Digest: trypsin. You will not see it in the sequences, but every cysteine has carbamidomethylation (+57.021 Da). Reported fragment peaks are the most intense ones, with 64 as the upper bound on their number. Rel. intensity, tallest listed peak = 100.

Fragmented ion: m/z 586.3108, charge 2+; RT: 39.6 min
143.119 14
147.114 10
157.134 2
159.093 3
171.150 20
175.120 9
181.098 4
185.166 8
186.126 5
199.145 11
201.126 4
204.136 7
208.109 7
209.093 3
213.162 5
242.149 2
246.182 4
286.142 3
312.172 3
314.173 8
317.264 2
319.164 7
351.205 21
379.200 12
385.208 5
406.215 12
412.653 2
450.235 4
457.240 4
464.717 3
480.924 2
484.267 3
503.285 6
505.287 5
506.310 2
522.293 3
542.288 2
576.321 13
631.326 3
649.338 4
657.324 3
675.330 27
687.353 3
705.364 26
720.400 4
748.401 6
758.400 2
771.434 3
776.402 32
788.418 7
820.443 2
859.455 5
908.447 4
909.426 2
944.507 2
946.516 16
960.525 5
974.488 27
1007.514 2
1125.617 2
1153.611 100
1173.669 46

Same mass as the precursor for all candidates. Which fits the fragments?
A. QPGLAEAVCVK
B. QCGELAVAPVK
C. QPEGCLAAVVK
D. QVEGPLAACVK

Candidate A: QPGLAEAVCVK. Looking at matched b and y ions, we get 8 for A, 2 for B, 3 for C and 3 for D.

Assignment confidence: very high, 99%
Assigned peaks:
* 147.114 = y(1)
* 208.109 = b(2)-18
* 209.093 = b(2)-17
* 246.182 = y(2)
* 379.200 = b(4)-17
* 406.215 = y(3)
* 450.235 = b(5)-17
* 505.287 = y(4)
* 576.321 = y(5)
* 649.338 = b(7)-18
* 687.353 = y(6)-18
* 705.364 = y(6)
* 748.401 = b(8)-18
* 758.400 = y(7)-18
* 776.402 = y(7)
* 908.447 = b(9)-18
* 909.426 = b(9)-17
* 946.516 = y(9)
* 1007.514 = b(10)-18
Looks chimeric with: VVDALGNAIDGK [z=2] - b(2) 199.145, y(2) 204.136, b(3) 314.173, y(3) 319.164, b(4) 385.208, y(5) 503.285